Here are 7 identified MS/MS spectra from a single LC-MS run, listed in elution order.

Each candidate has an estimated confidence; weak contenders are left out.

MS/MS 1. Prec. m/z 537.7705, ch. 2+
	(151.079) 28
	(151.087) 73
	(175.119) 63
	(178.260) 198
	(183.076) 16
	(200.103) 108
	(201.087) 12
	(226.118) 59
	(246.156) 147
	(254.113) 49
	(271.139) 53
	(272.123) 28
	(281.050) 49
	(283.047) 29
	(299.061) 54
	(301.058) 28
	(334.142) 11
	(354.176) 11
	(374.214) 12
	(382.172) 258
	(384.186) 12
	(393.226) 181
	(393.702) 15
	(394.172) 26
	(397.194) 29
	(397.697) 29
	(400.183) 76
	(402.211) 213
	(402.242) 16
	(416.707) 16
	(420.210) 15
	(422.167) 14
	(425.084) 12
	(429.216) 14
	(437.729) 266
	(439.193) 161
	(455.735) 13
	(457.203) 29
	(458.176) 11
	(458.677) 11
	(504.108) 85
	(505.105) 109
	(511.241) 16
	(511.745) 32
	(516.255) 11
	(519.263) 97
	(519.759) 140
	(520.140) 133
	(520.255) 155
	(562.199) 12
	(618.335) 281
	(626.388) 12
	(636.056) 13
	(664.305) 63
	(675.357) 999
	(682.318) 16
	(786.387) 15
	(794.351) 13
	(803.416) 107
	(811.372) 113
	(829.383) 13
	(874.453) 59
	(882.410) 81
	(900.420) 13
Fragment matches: 175.119 [y1] | 246.156 [y2] | 393.226 [y3] | 618.335 [y5] | 675.357 [y6] | 803.416 [y7] | 402.211 [y7^2] | 874.453 [y8] | 437.729 [y8^2] | 201.087 [b2] | 272.123 [b3] | 400.183 [b4] | 457.203 [b5] | 682.318 [b7] | 829.383 [b8] | 900.420 [b9] | 786.387 [y7-17] | 393.702 [y7-17^2] | 429.216 [y8-17^2] | 183.076 [b2-18] | 254.113 [b3-18] | 382.172 [b4-18] | 439.193 [b5-18] | 664.305 [b7-18] | 811.372 [b8-18] | 882.410 [b9-18] | 200.103 [int AQ] | 226.118 [int PQ] | 271.139 [int AAQ] | 354.176 [int AQGP]
ID: EAAQGPQFAR
P(correct): 99%
Alternative assignments: n/a
PTMs: none
Share of listed intensity explained: 70%
Backbone bonds with an ion: 7 of 9
Measured neutral mass: 1073.526 Da
Order taken from the database: E1-A2, P6-Q7

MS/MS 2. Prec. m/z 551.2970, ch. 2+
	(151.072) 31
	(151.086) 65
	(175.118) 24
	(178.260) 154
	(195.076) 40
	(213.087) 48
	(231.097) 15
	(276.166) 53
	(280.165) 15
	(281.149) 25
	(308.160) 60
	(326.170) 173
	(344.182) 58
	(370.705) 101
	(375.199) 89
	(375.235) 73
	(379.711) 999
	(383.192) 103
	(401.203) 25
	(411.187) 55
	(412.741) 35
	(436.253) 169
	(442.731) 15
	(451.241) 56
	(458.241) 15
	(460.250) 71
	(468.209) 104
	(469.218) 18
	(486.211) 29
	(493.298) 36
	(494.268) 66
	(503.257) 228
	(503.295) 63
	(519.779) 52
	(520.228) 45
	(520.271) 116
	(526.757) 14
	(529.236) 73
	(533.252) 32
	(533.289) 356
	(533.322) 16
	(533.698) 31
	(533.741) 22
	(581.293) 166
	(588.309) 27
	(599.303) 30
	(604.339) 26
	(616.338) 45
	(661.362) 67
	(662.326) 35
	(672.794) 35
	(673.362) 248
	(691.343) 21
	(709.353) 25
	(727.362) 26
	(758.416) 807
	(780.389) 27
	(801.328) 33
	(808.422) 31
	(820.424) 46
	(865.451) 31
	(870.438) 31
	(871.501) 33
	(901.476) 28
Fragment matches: 175.118 [y1] | 276.166 [y2] | 375.235 [y3] | 503.295 [y4] | 604.339 [y5] | 661.362 [y6] | 758.416 [y7] | 379.711 [y7^2] | 871.501 [y8] | 436.253 [y8^2] | 231.097 [b2] | 344.182 [b3] | 599.303 [b6] | 727.362 [b7] | 370.705 [y7-18^2] | 213.087 [b2-18] | 326.170 [b3-18] | 581.293 [b6-18] | 709.353 [b7-18] | 808.422 [b8-18]
ID: ETLPGTQVTR
P(correct): 99%
Alternative assignments: n/a
PTMs: none
Share of listed intensity explained: 53%
Backbone bonds with an ion: 8 of 9
Measured neutral mass: 1100.579 Da
Order taken from the database: E1-T2

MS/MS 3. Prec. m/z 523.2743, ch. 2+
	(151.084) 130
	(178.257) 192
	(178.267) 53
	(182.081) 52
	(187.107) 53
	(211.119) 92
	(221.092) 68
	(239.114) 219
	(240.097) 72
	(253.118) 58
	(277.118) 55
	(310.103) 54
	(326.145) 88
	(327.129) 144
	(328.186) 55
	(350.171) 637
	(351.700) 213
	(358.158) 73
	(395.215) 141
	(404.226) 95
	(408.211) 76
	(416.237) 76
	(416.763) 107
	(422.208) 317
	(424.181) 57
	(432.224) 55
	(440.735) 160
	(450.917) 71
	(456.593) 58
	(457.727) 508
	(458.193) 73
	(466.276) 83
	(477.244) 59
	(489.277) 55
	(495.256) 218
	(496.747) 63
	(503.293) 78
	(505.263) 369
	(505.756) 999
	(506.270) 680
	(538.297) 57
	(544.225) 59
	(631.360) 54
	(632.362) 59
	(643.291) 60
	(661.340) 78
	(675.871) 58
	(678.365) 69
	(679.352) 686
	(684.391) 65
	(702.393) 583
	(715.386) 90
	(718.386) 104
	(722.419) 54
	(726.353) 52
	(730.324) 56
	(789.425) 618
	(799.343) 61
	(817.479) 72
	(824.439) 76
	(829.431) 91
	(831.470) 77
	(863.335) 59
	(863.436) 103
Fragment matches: 253.118 [y2] | 350.171 [y3] | 506.270 [y4] | 702.393 [y6] | 351.700 [y6^2] | 789.425 [y7] | 395.215 [y7^2] | 440.735 [b8^2] | 239.114 [b2-18] | 240.097 [b2-17] | 326.145 [b3-18] | 327.129 [b3-17] | 424.181 [b4-17] | 678.365 [b6-18] | 679.352 [b6-17] | 863.436 [b8-17] | 432.224 [b8-17^2]
ID: QQSPVRPSF
P(correct): 99%
Alternative assignments: n/a
PTMs: none
Share of listed intensity explained: 46%
Backbone bonds with an ion: 6 of 8
Measured neutral mass: 1044.534 Da
Order taken from the database: P4-V5

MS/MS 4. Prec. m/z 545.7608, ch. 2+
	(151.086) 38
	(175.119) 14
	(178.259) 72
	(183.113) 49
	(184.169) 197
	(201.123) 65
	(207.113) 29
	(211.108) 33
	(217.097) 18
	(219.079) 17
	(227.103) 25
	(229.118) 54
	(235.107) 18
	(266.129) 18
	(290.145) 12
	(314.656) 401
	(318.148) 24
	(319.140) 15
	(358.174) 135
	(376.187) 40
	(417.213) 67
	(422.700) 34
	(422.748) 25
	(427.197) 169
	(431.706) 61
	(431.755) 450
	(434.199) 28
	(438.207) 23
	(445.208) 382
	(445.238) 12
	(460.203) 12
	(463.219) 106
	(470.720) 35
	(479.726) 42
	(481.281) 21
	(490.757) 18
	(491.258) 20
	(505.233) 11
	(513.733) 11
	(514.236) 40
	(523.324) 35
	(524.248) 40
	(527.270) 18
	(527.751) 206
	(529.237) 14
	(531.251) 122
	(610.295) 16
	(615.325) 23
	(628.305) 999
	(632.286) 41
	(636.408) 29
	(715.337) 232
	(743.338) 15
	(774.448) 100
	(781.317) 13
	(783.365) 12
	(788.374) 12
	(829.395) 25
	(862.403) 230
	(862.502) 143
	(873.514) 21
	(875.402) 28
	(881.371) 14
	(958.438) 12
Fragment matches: 175.119 [y1] | 290.145 [y2] | 434.199 [y4] | 531.251 [y5] | 266.129 [y5^2] | 628.305 [y6] | 314.656 [y6^2] | 715.337 [y7] | 358.174 [y7^2] | 862.403 [y8] | 431.706 [y8^2] | 229.118 [b2] | 376.187 [b3] | 463.219 [b4] | 610.295 [y6-18] | 422.700 [y8-18^2] | 211.108 [b2-18] | 445.208 [b4-18] | 783.365 [b8-18] | 201.123 [a2] | 207.113 [int FS-28] | 217.097 [int FS-18] | 235.107 [int FS]
ID: EVFSPPGSDR
P(correct): 99%
Alternative assignments: n/a
PTMs: none
Share of listed intensity explained: 58%
Backbone bonds with an ion: 7 of 9
Measured neutral mass: 1089.507 Da
Order taken from the database: E1-V2, G7-S8

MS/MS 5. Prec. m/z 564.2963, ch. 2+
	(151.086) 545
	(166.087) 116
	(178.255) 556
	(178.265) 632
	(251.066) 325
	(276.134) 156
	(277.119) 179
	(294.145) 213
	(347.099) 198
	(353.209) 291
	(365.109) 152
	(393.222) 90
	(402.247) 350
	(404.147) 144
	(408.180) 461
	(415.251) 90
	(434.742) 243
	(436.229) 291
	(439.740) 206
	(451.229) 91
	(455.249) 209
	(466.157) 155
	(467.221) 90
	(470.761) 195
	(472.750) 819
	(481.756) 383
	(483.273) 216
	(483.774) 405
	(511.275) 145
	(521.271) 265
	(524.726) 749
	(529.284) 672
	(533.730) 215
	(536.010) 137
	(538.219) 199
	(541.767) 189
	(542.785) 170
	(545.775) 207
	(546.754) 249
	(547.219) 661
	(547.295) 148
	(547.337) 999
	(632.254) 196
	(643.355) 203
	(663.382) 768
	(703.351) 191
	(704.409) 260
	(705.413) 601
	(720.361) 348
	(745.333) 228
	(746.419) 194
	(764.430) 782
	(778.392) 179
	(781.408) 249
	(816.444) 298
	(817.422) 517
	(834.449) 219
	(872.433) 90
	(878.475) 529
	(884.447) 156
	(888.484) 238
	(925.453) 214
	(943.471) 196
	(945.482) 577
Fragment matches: 166.087 [y1] | 294.145 [y2] | 643.355 [y5] | 834.449 [b8] | 481.756 [b9^2] | 276.134 [y2-18] | 277.119 [y2-17] | 467.221 [b5-18] | 703.351 [b7-18] | 817.422 [b8-17] | 945.482 [b9-17] | 472.750 [b9-18^2]
ID: QEGAVHVLQF
P(correct): 90%
Alternative assignments: n/a
PTMs: none
Share of listed intensity explained: 18%
Backbone bonds with an ion: 3 of 9
Measured neutral mass: 1126.578 Da
Order taken from the database: Q1-V5, H6-L8

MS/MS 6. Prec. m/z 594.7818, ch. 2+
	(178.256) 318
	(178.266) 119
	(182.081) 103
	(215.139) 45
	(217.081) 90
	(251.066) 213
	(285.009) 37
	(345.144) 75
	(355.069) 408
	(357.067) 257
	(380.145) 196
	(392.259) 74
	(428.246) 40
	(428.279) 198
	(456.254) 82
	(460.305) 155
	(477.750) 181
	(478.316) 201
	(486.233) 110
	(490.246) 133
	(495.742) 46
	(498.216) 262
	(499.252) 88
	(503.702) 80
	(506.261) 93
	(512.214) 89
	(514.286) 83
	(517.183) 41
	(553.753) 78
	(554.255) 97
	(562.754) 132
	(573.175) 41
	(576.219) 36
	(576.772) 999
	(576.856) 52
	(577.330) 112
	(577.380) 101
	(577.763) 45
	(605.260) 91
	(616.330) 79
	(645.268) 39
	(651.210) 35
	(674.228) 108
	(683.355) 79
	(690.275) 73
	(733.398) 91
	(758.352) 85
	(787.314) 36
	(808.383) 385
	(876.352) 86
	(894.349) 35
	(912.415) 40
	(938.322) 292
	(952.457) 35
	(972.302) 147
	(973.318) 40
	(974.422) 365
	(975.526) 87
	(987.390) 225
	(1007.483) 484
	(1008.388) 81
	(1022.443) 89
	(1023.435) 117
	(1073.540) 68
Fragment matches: 182.081 [y1] | 345.144 [y2] | 645.268 [y4] | 758.352 [y5] | 974.422 [y7] | 215.139 [b2] | 1007.483 [b8]
ID: LTTDLHYYY
P(correct): 90%
Alternative assignments: n/a
PTMs: none
Share of listed intensity explained: 14%
Backbone bonds with an ion: 5 of 8
Measured neutral mass: 1187.549 Da
Order taken from the database: L1-T2, T3-D4, H6-Y7
Probably mixed in: SEYPGAGSSSVF (2+, m/z 594.26): 217.081 [b2] | 380.145 [b3] | 605.260 [b6] | 808.383 [y9] | 1022.443 [b11]

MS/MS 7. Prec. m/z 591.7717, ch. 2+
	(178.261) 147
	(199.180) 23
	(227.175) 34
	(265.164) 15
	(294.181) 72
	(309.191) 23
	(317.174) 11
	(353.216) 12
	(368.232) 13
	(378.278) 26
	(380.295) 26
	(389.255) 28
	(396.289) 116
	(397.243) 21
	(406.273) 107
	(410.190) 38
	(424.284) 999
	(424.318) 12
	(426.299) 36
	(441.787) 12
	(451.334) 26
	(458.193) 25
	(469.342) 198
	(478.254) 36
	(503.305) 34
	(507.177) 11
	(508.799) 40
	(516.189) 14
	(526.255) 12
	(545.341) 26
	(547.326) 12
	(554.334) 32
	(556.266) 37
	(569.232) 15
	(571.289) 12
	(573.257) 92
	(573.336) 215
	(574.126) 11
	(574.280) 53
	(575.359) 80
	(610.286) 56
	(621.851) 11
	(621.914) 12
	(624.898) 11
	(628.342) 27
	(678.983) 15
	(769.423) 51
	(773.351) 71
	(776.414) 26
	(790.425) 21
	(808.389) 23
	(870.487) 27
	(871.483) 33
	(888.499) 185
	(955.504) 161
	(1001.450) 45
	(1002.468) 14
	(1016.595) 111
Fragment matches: 410.190 [y3] | 573.257 [y4] | 610.286 [b5] | 773.351 [b6] | 1001.450 [b8]
ID: FFTDVYDLY
P(correct): 90%
Alternative assignments: n/a
PTMs: none
Share of listed intensity explained: 8%
Backbone bonds with an ion: 3 of 8
Measured neutral mass: 1181.529 Da
Order taken from the database: F1-V5, D7-L8

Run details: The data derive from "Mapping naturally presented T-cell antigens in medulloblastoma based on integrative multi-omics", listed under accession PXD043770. Species: Homo sapiens. Sample details: material: brain tumor tissue; clinical group: medulloblastoma; extract: HLA class I immunoprecipitation (W6/32). A protease was not used on the sample before the peptides were measured. Fragment spectra were generated by CID and measured on Orbitrap Fusion Lumos.